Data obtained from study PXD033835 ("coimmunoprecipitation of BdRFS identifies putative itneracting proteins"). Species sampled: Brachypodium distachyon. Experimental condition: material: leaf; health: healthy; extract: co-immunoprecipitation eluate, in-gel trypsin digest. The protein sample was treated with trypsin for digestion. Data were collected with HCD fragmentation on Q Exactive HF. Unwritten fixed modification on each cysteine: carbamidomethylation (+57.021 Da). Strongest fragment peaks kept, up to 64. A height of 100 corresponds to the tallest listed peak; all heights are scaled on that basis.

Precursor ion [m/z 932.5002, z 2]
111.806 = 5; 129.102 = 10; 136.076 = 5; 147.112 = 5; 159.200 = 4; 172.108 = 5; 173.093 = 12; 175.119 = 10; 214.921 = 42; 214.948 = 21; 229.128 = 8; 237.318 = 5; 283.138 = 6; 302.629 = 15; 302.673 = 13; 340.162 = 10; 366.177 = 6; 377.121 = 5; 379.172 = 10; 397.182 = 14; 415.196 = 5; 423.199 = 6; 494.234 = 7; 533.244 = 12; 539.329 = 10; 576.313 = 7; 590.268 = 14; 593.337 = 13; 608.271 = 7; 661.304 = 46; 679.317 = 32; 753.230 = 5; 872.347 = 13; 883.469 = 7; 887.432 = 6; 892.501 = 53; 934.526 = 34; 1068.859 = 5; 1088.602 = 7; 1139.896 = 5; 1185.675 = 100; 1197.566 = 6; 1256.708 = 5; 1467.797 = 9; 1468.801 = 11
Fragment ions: y5 at 539.329, y10 at 892.501, y12 +PV at 1088.602, y13 +P at 1185.675, y13²⁺ at 593.337, y14 +A at 1256.708, y17 +PGG at 1467.797, b4 at 283.138, b5 +G at 340.162, b6 +G at 397.182, b7 +P at 494.234, b9 +GG at 608.271, b10 +A at 679.317, b6-H2O at 379.172, b8-H2O at 533.244, b9-H2O at 590.268, b10-H2O at 661.304, int(PGGPG) at 366.177, int(PGGPGG) at 423.199, y17+i at 1468.801
What it could be:
* AGGPGGPGGAPPVPGAGAPAPRV: fairly high, 90%
Modified residues: none; Cleavages seen: 9 of 22; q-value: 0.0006; Source protein: 40S ribosomal protein S26 (LOC100834999, I1GLN7); Species: Brachypodium distachyon; Order not shown by the fragments: A1-P4, P12-V13, P14-A18, P19-V23